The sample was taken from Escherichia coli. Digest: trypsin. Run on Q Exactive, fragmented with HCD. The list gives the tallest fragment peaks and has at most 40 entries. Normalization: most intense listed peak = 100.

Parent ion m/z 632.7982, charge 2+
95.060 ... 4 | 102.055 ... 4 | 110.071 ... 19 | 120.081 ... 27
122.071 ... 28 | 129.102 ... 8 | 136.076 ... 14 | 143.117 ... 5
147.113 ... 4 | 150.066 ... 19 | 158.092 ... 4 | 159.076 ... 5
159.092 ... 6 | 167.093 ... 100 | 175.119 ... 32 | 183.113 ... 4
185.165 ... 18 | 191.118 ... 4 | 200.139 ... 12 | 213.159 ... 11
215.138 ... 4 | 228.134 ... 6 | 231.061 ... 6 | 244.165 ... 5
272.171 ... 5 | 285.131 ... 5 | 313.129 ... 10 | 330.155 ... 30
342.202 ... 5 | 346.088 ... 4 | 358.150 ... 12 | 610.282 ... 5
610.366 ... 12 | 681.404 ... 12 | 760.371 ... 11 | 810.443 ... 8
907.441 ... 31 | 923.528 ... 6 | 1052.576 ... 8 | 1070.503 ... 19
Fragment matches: 167.093 a1, 175.119 y1, 907.441 y7, 330.155 a2, 120.081 Imm-F, 1070.503 y8, 110.071 Imm-H, 136.076 Imm-Y, 200.139 int. IN-CO, 358.150 b2, 760.371 y6, 228.134 int. IN, 159.092 Imm-W, 158.092 y1-NH3
Assignment: (+57.02)-HYFGINWDR 50%; or H(+57.02)YFGINWDR 40%
Positional isomers that this scan does not fully resolve.
Protein match: Proline--tRNA ligase (proS, Q8X8W2)